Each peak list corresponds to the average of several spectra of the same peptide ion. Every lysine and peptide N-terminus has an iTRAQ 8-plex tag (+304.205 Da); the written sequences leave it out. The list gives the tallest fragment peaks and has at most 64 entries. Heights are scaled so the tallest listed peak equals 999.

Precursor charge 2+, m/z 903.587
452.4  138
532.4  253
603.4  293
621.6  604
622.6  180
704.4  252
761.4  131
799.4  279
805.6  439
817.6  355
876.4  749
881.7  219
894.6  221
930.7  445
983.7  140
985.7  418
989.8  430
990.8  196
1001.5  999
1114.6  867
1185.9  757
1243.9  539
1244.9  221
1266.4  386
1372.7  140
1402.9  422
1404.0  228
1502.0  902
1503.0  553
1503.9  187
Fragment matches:
532.4  b2
603.4  b3
621.6  y3
622.6  y3 isotope
704.4  b4
805.6  y5
817.6  b5
876.4  y6
894.6  parent-H2O^2
930.7  b6
983.7  b7-H2O
989.8  y7
990.8  y7 isotope
1114.6  b8
1185.9  b9
1402.9  y11
1404.0  y11 isotope
Interpretation: VQATLLALAGLK
Confidence: 99%
Molecular formula: C69[13C]14H148N20[15N]2O21
Calculated monoisotopic mass: 1805.1600 Da
Explained intensity: 57%
Bonds covered: 9 of 11
Source protein: Porphobilinogen deaminase, chloroplastic (HEMC, Q43316)
Protein positions: 238-249
Species: Arabidopsis thaliana
Order taken from the database: G10-K12

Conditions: Source organism: Arabidopsis thaliana. The fragmentation method was CID. Fragment m/z values are accurate only to about 0.5.